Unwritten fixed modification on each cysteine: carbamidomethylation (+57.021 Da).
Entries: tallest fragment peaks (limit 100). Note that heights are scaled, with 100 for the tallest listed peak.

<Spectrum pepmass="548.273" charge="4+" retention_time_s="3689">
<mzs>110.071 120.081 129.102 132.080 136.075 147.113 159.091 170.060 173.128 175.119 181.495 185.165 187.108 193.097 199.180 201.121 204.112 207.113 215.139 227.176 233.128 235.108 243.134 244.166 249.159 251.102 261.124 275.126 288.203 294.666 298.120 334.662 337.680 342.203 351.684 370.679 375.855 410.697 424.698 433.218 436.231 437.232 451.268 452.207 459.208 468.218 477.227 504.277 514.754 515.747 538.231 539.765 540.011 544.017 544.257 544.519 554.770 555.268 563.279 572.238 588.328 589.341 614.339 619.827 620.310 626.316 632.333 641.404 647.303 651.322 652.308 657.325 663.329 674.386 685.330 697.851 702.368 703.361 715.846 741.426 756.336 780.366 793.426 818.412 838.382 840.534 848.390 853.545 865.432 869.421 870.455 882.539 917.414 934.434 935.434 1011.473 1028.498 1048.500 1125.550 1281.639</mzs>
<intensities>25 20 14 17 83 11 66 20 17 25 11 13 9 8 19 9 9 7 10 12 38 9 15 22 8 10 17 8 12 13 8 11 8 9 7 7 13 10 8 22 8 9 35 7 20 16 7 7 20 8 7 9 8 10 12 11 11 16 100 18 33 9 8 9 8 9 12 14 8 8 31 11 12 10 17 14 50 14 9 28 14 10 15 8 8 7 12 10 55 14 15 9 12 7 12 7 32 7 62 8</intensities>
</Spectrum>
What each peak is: 110.071 imm H; 136.075 imm Y; 159.091 imm W; 175.119 y1; 233.128 int(PY-CO); 251.102 int(YS); 261.124 int(PY); 275.126 int(HH); 288.203 y2; 294.666 y4²⁺; 298.120 b2-NH3; 351.684 y5²⁺; 375.855 y8³⁺; 424.698 b6-NH3²⁺; 433.218 y6²⁺; 451.268 y3; 452.207 b3; 468.218 b7-NH3²⁺; 514.754 y7²⁺; 538.231 int(PYYN); 544.017 prec-NH3⁴⁺; 554.770 y8-NH3²⁺; 563.279 y8²⁺; 572.238 b4-NH3; 588.328 y4; 619.827 y9²⁺; 663.329 b10²⁺; 685.330 b5-NH3; 702.368 y5; 848.390 b6-NH3; 865.432 y6; 934.434 b7-H2O; 1011.473 y7-NH3; 1028.498 y7; 1048.500 b8-NH3; 1125.550 y8
Proposed sequence: WQHHLYSLPYYNHYLR
Match probability: 99%
Share of listed intensity explained: 54%
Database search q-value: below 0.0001
Protein: NADH-ubiquinone reductase complex 1 MLRQ subunit (TGME49_306670, A0A125YY21)
Observed mass: 2189.063 Da
Stretches of unproven order: W1-H3, H4-S7

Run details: Sample source (organism): Toxoplasma gondii ME49. Sample details: strain: ME49; extract: in-gel tryptic digest. The digest was prepared with trypsin. Spectra were acquired on Orbitrap Eclipse.